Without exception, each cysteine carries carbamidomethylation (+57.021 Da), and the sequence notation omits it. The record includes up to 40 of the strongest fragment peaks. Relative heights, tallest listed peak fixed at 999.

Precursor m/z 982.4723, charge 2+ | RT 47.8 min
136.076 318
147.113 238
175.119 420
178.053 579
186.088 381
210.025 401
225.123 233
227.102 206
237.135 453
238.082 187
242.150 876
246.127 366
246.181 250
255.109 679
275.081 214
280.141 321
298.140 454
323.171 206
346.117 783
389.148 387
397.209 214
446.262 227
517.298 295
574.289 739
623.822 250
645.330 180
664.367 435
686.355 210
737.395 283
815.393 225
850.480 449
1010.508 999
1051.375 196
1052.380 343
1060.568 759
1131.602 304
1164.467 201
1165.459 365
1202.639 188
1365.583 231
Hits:
* ANCIDSTAAPEAVFAAEVK - 0.99
Elemental formula: C84H134N22O30S | Monoisotopic mass: 1962.9357 Da | Mass error: -2.9 ppm | Backbone bonds with an ion: 10 of 18 | Order not fixed by the main ion series: A1-N2, I4-T7, P10-V13, A16-E17
Peak annotations: y1 at 147.11, b2 at 186.09, y2 at 246.18, internal-APE at 298.14, b3 at 346.12, internal-CID at 389.15, internal-PEAV at 397.21, y4 at 446.26, y5 at 517.30, y6 at 664.37, y10 at 1060.57, y11 at 1131.60, y12 at 1202.64

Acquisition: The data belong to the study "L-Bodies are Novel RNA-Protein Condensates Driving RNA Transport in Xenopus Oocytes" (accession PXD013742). Taxon: Xenopus laevis. Formaldehyde cross-linked oocyte lysate, Sephacryl S400 size-exclusion, immunoprecipitation of void fractions, tryptic digestion, C18 Sep-Pak desalting; 90 min reversed-phase C18 gradient on Agilent 1200 HPLC with Q Exactive Plus. Conditions of this sample: material: oocyte lysate, cross-linked, size-exclusion void-volume fractions; time: stage II oocyte. Digested with trypsin.